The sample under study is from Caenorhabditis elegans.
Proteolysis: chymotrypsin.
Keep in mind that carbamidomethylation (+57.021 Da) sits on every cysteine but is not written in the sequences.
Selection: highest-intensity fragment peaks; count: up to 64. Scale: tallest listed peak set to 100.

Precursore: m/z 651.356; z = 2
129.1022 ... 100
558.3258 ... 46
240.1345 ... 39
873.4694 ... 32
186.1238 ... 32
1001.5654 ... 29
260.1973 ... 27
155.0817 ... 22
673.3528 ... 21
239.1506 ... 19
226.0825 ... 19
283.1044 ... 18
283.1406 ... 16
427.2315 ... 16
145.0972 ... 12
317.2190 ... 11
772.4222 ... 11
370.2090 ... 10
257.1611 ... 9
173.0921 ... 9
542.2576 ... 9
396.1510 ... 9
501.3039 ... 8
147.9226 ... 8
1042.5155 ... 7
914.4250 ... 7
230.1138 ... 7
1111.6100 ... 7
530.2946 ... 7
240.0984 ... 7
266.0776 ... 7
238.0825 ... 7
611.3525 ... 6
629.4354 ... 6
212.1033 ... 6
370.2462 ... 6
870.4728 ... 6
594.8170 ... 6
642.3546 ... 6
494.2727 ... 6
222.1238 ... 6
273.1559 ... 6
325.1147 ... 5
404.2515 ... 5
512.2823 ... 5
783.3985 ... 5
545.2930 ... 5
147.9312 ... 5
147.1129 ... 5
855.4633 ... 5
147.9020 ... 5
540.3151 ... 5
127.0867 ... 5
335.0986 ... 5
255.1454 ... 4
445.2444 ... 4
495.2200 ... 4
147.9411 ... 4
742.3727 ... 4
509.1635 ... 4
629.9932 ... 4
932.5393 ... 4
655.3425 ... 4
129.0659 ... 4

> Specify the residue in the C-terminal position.
Leucine or isoleucine, i.e. L/I.

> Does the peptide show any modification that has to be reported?
No, nothing to report.

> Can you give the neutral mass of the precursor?
1300.697 Da [(m/z − 1.00728) × 2].

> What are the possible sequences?
ATQKTVDGPSGKL
Certainty: 99%

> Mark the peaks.
145.0972  a2
155.0817  b2-H2O
173.0921  b2
186.1238  internal-GK
212.1033  internal-TQ-H2O
230.1138  internal-TQ
257.1611  internal-QK
260.1973  y2
273.1559  a3
283.1406  b3-H2O
317.2190  y3
370.2090  internal-PSGK
404.2515  y4
501.3039  y5
512.2823  b5-H2O
530.2946  b5
540.3151  y6-H2O
558.3258  y6
611.3525  b6-H2O
642.3546  precursor-H2O^2
655.3425  y7-H2O
673.3528  y7
772.4222  y8
783.3985  b8-H2O
855.4633  y9-H2O
873.4694  y9
1001.5654  y10
1042.5155  b11
1111.6100  y11-H2O

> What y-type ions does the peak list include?
y2, y3, y4, y5, y6, y7, y8, y9 and y10.

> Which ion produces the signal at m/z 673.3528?
The m/z 673.3528 peak is y7, meaning the last 7 residues (DGPSGKL), charge 1+.

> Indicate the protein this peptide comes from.
Glyceraldehyde-3-phosphate dehydrogenase 2 (gpd-2, P17329), residues 189 to 201 (shared; other genes: 3).

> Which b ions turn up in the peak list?
b2, b5 and b11.